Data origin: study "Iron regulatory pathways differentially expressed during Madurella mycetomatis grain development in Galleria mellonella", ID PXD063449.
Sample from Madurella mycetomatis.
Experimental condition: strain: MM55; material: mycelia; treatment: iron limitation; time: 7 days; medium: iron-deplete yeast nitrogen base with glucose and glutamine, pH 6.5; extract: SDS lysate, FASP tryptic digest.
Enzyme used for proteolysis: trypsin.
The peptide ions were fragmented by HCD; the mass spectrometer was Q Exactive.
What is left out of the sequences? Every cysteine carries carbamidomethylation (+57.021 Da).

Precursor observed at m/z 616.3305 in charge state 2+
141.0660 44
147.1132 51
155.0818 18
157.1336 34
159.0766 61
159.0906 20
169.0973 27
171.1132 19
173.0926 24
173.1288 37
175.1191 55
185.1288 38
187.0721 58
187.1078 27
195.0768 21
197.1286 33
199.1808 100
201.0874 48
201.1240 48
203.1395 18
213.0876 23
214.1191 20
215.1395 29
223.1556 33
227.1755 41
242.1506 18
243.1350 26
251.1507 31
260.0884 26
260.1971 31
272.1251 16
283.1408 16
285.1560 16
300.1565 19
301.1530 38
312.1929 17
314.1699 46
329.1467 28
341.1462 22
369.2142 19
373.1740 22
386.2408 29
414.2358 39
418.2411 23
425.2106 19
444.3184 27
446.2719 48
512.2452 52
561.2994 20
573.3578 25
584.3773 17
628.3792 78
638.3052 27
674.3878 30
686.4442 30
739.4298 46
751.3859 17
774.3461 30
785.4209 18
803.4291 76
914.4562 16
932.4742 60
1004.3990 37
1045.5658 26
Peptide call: VSIEELDATVR
ID confidence: near certain, 99%
Calculated mass: 1230.6456 Da | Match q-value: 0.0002 | Protein match: Exportin-1 (MMYC01_208241, A0A175VSW0) | Protein positions: 3-13 | Observed mass: 1230.646 Da
Peaks accounted for: 803.4291: y7, 932.4742: y8, 175.1191: y1, 446.2719: y4, 674.3878: y6, 169.0973: b2-H2O, 187.1078: b2, 1045.5658: y9, 561.2994: y5, 785.4209: y7-H2O, 914.4562: y8-H2O